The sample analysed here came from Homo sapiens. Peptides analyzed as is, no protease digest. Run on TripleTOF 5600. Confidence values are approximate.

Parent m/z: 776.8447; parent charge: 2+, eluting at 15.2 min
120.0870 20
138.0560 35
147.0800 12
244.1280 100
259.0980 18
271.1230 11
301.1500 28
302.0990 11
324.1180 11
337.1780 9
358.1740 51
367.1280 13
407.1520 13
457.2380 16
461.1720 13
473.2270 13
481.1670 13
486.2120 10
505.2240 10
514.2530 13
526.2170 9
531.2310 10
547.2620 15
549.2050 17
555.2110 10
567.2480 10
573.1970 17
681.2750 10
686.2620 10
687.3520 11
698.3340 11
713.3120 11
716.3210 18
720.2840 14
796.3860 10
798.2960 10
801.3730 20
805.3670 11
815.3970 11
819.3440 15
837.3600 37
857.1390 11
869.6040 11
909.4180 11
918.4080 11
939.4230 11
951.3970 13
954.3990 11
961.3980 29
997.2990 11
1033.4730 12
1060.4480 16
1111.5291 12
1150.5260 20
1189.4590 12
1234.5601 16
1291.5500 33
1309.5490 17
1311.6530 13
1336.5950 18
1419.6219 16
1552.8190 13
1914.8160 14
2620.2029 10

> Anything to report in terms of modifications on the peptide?
No, none.

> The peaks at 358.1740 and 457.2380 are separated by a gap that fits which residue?
Observed 99.0640, residue mass 99.0684, matched to valine (V).

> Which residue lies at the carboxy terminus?
Glutamine, written Q.

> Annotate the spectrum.
244.1280 y2, 301.1500 y3, 358.1740 y4, 457.2380 y5, 514.2530 y6, 716.3210 y8, 720.2840 b7-H2O, 815.3970 y9, 819.3440 b8-H2O, 837.3600 b8, 1150.5260 y12, 1291.5500 b14-H2O, 1309.5490 b14

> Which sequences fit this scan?
  EGSETSFVDSGVGGPQ | confident, 99%